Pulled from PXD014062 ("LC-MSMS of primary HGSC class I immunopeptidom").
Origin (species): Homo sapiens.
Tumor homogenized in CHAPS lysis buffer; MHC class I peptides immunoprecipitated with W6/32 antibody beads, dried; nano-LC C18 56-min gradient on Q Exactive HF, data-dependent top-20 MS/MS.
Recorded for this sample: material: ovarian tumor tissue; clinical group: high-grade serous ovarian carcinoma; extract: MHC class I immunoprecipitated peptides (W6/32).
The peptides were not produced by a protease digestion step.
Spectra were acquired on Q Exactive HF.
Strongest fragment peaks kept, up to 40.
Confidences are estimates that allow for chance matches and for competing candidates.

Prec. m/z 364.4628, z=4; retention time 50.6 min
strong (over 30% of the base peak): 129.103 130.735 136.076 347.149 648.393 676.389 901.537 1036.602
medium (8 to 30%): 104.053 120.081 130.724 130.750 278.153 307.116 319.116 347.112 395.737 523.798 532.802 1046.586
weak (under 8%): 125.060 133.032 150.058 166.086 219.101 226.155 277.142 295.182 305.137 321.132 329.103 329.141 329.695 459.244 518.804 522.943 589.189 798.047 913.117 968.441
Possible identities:
1. RRYLSPKYIKM (prob. 99%)
PTMs: none; Formula: C67H111N19O15S; Mass error: -0.5 ppm; Backbone bonds with an ion: 6 of 10; Protein match: Eukaryotic initiation factor 4A-I (EIF4A1, P60842); Residues: 168-178; Protein's organism: Homo sapiens; Residues the ladder does not order: R1-L4, P6-K7
Fragment assignments: 104.05 imm(M), 136.08 imm(Y), 150.06 y(1), 278.15 y(2), 295.18 b(4)^2, 329.70 b(5)-18^2, 459.24 b(3)-17, 523.80 b(8)-18^2, 532.80 b(8)^2, 648.39 a(5), 676.39 b(5), 901.54 b(7), 1046.59 b(8)-18